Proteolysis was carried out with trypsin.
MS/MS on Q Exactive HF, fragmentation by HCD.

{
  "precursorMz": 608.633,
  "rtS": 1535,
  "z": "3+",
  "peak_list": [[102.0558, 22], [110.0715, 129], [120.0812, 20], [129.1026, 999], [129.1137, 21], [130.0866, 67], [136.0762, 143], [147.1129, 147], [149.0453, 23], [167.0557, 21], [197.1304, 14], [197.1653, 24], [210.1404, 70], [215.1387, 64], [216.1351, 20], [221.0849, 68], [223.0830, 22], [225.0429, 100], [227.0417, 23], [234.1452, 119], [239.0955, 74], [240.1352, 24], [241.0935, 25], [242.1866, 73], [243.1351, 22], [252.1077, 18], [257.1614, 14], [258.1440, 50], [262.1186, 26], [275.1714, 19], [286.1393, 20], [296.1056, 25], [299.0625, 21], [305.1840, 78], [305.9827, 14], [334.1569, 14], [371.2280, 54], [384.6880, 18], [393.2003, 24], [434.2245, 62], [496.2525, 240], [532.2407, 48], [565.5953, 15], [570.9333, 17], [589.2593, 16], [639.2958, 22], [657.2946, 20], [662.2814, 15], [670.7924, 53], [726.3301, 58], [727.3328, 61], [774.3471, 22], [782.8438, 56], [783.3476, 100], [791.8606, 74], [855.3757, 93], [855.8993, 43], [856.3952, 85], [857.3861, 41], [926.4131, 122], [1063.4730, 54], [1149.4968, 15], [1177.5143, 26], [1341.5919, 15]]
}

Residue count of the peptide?
Peptide length = 15 residues.

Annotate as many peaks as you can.
y1 +K = 147.11; y2 +S = 234.15; y3 +A = 305.18; y4 +E = 434.22; y6 +YE = 726.33; y7 +E = 855.38; y8 +A = 926.41; y9 +H = 1063.47; y9++ = 532.24; y10 +N = 1177.51; y10++ = 589.26; y11++ +Y = 670.79; y12++ +I = 727.33; y13++ +E = 791.86; y14++ +K = 855.90; b2 +IK = 242.19; b3 +E = 371.23; y1-H2O = 129.10; y1-NH3 = 130.09; y2-H2O = 216.14; y11-NH3++ = 662.28; y13-H2O++ = 782.84; y13-NH3++ = 783.35; internal EI-CO = 215.14; internal KE-H2O = 240.14; internal EI = 243.14; internal NH = 252.11; internal KE = 258.14; immonium E = 102.06; immonium H = 110.07; immonium Y = 136.08; y14++ 13C = 856.40

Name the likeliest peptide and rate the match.
IKEIYNHAEYEEASK
ID confidence: almost certain

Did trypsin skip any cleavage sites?
1 skipped, after K2.

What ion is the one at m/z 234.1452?
The ion y2 accounts for m/z 234.1452: the last 2 residues (SK), charge 1+.